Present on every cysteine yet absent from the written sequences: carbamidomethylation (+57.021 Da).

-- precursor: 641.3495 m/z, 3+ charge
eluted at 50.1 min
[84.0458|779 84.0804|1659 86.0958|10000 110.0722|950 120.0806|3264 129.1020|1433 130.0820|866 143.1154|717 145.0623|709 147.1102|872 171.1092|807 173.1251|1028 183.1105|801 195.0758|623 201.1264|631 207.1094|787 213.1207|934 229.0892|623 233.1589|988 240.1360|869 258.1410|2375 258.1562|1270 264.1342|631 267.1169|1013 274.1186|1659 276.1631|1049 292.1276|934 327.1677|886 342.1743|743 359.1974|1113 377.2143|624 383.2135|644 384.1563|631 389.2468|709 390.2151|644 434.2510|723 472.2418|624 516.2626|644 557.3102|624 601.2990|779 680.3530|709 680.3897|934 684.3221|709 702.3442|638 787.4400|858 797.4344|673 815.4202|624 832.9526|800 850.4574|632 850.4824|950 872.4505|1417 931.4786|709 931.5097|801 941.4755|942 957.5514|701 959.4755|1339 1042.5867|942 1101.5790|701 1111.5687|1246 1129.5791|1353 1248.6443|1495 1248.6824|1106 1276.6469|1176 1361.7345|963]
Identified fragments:
  147.1102 y1 +K
  276.1631 y2 +E
  389.2468 y3 +I
  680.3530 y6 +GSF
  850.4574 y8 +GL
  832.9526 y15 2+
  145.0623 b2 +SG
  258.1410 b3 +I
  959.4755 b9
  1129.5791 b11 +LG
  129.1020 y1-H2O
  130.0820 y1-NH3
  240.1360 b3-H2O
  327.1677 b4-H2O
  941.4755 b9-H2O
  1111.5687 b11-H2O
  815.4202 b16-NH3 2+
  931.4786 a9
  1101.5790 a11
  143.1154 int(GI-CO)
  171.1092 int(GI)
  173.1251 int(IS-CO)
  183.1105 int(IS-H2O)
  201.1264 int(IS)
  274.1186 int(GSF-H2O)
  292.1276 int(GSF)
  472.2418 int(SLDR)
  84.0458 immonium E-H2O
  84.0804 immonium K-NH3
  86.0958 immonium L/I
  120.0806 immonium F
Interpretation: SGISLDRETLGLGSFIEK
Estimated confidence: 0.99
PTMs: none; Theoretical neutral mass: 1921.0157 Da; Share of listed intensity explained: 60%; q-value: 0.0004; Measured neutral mass: 1921.027 Da

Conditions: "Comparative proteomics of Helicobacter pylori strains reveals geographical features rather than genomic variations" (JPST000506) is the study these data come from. Sample details: organism: Helicobacter pylori. Digest: trypsin.